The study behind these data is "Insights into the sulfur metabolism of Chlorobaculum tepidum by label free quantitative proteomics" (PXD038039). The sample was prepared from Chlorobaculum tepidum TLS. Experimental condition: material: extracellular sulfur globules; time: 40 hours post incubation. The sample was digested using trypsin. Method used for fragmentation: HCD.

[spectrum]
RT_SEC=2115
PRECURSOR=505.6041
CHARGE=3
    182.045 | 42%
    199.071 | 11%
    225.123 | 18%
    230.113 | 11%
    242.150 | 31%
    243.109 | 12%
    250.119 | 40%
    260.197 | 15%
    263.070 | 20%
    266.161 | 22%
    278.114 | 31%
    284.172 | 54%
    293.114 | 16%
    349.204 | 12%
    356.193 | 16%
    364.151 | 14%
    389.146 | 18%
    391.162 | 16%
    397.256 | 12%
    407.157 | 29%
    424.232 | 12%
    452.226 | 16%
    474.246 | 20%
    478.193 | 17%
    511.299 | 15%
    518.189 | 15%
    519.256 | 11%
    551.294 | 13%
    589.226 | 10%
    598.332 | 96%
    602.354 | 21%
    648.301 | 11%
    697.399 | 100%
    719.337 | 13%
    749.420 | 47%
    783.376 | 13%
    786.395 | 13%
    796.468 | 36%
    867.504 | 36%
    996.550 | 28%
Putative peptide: LQNYEAVVSNLHK
Estimated confidence: confident
Calculated monoisotopic mass: 1513.7889 Da
Share of listed intensity explained: 72%
Bond coverage: 10 of 12
Precursor neutral mass: 1513.790 Da
Marked peaks: [(225.123, "b2-NH3"), (242.150, "b2"), (243.109, "internal QN"), (250.119, "internal NY-CO"), (266.161, "y2-H2O"), (278.114, "internal NY"), (284.172, "y2"), (293.114, "internal YE"), (349.204, "y6++"), (356.193, "b3"), (364.151, "internal YEA"), (389.146, "internal NYE-H2O"), (397.256, "y3"), (407.157, "internal NYE"), (452.226, "internal SNLH"), (478.193, "internal NYEA"), (511.299, "y4"), (519.256, "b4"), (598.332, "y5"), (648.301, "b5"), (697.399, "y6"), (719.337, "b6"), (796.468, "y7"), (867.504, "y8"), (996.550, "y9")]